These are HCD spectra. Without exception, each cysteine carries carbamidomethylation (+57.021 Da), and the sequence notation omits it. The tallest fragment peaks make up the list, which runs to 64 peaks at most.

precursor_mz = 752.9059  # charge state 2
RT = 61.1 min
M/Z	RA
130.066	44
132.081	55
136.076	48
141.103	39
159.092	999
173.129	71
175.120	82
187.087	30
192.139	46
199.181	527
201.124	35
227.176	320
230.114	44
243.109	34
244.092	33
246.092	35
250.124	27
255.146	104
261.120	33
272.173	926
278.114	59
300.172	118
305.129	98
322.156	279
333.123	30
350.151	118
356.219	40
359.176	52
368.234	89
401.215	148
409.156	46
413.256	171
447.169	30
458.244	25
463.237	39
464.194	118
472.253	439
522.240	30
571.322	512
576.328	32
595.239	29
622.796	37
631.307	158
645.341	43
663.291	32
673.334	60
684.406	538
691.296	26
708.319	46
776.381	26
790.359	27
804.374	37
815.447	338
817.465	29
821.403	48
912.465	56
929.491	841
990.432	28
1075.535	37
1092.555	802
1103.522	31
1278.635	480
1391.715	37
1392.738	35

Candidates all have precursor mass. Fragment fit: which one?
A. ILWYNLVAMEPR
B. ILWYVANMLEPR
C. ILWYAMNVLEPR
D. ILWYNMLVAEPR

Candidate D, ILWYNMLVAEPR.

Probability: 0.99
Fragment ions: immonium W = 159.092; y2+ = 272.173; y8+ = 929.491; y9+ = 1092.555; y6+ = 684.406; a2+ = 199.181; y5+ = 571.322; y10+ = 1278.635; y4+ = 472.253; y7+ = 815.447; b2+ = 227.176; int WY-CO = 322.156; b3+ = 413.256; y10-NH3++ = 631.307; y3+ = 401.215; int WYN = 464.194; int LW = 300.172; int WY = 350.151; y2-NH3+ = 255.146; y1+ = 175.120; b5-NH3+ = 673.334; int YN = 278.114; y8-NH3+ = 912.465; int NML = 359.176; immonium Y = 136.076; b6+ = 821.403; int YNM = 409.156; int LWY = 463.237; b6-NH3+ = 804.374; y11+ = 1391.715; y9-NH3+ = 1075.535; int NM = 246.092; int YNML = 522.240; int WYNM = 595.239; int NMLV = 458.244